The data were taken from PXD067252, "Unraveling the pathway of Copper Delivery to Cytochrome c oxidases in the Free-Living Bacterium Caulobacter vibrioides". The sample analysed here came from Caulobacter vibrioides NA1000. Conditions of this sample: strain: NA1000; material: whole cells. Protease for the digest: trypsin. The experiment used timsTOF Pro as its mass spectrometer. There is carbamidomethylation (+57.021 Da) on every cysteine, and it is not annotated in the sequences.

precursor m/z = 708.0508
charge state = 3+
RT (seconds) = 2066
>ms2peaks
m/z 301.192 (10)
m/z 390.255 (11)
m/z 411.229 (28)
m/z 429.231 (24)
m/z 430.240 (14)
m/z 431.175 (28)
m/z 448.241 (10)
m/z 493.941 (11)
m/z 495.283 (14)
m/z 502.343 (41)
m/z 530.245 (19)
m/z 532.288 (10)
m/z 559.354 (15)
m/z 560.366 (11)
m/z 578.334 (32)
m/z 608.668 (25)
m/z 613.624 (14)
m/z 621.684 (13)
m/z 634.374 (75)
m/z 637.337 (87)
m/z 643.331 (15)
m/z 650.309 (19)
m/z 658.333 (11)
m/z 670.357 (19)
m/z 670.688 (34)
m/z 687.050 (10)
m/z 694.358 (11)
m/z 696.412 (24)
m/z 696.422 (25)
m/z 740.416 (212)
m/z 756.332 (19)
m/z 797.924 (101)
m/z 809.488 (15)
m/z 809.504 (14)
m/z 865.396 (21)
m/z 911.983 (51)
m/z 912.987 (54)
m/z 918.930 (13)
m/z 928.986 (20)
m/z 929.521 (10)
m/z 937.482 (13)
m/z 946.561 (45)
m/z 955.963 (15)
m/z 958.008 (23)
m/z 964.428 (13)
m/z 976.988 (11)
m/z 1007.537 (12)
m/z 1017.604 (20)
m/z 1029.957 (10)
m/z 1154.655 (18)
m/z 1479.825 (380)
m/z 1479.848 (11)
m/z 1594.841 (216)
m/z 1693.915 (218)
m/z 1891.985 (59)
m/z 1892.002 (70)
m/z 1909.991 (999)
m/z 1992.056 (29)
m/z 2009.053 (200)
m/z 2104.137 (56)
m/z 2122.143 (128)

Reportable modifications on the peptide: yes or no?
No, nothing to report.

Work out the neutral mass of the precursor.
2121.131 Da = 3 × (m/z − 1.00728).

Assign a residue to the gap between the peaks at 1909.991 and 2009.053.
They sit 99.062 apart, and that matches valine (V) (residue mass 99.068).

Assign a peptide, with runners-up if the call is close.
IVSEVDPDLHAHLHGLITR
Confidence: 0.99

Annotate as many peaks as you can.
411.229 b4-H2O; 429.231 b4; 431.175 internal SEVD; 502.343 y4; 559.354 y5; 634.374 y11(2+); 637.337 y17(3+); 643.331 b6; 670.357 y18(3+); 670.688 y18(3+) isotope; 696.412 y6; 740.416 y13(2+); 797.924 y14(2+); 809.504 y7; 911.983 y16(2+); 929.521 y8-NH3; 946.561 y8; 1017.604 y9; 1154.655 y10; 1479.825 y13; 1594.841 y14; 1693.915 y15; 1891.985 y17-H2O; 1909.991 y17; 1992.056 y18-NH3; 2009.053 y18; 2122.143 precursor